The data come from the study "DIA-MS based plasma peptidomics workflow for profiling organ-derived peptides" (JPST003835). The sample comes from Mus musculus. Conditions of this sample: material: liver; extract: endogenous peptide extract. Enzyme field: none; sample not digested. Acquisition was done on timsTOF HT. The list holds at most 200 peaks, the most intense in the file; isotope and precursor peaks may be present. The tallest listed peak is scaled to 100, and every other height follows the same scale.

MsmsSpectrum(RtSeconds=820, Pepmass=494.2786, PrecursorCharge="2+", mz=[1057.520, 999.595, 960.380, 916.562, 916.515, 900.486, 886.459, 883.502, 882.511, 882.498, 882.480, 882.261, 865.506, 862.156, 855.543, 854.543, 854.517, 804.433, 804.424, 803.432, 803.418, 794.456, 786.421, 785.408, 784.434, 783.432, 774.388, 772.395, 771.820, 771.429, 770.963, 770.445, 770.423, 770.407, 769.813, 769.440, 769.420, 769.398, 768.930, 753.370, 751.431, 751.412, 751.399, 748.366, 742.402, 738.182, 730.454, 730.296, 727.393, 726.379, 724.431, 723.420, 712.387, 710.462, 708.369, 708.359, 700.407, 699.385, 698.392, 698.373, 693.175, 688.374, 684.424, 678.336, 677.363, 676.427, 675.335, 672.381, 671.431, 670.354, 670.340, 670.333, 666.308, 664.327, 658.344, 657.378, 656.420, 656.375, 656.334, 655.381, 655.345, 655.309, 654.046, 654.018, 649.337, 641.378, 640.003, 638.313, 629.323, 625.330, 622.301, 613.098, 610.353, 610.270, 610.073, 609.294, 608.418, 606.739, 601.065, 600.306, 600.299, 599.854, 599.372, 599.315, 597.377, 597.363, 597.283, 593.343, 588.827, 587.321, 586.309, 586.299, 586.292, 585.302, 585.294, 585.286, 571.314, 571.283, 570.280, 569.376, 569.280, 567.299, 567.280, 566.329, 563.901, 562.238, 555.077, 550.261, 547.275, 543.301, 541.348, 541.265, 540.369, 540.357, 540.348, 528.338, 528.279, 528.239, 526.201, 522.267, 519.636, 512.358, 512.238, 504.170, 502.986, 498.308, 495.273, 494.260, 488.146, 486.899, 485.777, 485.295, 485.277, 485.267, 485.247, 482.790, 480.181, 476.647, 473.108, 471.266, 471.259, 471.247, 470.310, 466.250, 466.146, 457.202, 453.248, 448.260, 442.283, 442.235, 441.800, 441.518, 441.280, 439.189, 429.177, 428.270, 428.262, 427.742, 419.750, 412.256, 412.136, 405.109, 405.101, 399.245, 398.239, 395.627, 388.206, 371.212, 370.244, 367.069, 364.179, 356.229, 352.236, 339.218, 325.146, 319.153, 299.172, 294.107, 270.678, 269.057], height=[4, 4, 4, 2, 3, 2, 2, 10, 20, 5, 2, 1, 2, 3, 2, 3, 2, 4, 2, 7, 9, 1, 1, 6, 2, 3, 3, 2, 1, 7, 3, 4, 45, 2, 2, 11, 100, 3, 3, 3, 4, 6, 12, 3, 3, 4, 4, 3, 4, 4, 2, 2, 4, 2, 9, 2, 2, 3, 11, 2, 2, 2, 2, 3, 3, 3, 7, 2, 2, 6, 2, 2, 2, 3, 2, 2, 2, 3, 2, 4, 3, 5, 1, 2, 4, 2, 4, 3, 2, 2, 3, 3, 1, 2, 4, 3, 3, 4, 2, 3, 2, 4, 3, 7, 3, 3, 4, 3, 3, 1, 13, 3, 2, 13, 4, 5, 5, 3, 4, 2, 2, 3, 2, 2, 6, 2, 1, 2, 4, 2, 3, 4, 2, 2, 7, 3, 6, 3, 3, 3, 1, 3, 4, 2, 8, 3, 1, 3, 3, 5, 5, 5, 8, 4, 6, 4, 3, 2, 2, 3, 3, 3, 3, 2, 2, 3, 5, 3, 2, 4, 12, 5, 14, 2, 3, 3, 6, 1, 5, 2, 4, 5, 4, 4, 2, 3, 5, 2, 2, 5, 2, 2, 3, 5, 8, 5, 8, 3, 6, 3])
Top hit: ALKGAVDGGLS (very strong, 99%)
Mods: none
Elemental formula: C42H74N12O15
Calculated monoisotopic mass: 986.5397 Da
Matched intensity: 23%
Cleavages seen: 10 of 10
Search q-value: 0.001
Species: Mus musculus
Measured neutral mass: 986.543 Da
Residues the ladder does not order: none
Assignments: 270.678 b6++ | 352.236 b4-H2O | 356.229 int(KGAV) | 370.244 b4 | 441.280 b5 | 485.277 precursor-H2O++ | 485.777 precursor-H2O++ M+1 | 512.358 a6 | 540.348 b6 | 547.275 y6 | 600.306 y7-H2O | 655.381 b7 | 675.335 y8 | 712.387 b8 | 751.412 b9-H2O | 769.420 b9 | 785.408 y9-H2O | 803.432 y9 | 804.433 y9 M+1 | 882.498 b10 | 916.515 y10